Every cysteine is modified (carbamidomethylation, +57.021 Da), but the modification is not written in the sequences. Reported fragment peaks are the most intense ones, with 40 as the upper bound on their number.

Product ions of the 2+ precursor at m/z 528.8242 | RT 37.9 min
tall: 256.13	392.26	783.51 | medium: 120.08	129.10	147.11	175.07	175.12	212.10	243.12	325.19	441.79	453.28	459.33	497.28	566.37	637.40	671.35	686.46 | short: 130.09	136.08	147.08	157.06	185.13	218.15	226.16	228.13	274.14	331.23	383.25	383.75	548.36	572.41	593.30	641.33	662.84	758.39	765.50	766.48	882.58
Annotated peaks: {"y1-H2O": 129.10, "y1-NH3": 130.09, "a2": 147.08, "y1": 147.11, "b2-H2O": 157.06, "b2": 175.07, "internal LA": 185.13, "internal PN": 212.10, "y2": 218.15, "internal NI": 228.13, "b3-H2O": 256.13, "b3": 274.14, "internal PNI": 325.19, "y3": 331.23, "y7-NH3++": 383.75, "y7++": 392.26, "y8++": 441.79, "internal PNIK": 453.28, "y4": 459.33, "internal PNIKL": 566.37, "y5": 572.41, "internal PNIKLA": 637.40, "y6": 686.46, "y7-NH3": 766.48, "y7": 783.51, "y8": 882.58}
Assignment: SSVPNIKLAK - 0.99
Formula: C47H85N13O14
Calculated monoisotopic mass: 1055.6339 Da
Error: -0.0 ppm
Cleavages seen: 8 of 9
Stretches of unproven order: none

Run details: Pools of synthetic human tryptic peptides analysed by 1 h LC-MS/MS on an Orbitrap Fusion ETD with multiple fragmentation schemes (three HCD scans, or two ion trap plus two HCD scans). Conditions of this sample: run type: standard. Fragmentation: HCD. Sample: chemically synthesised peptides.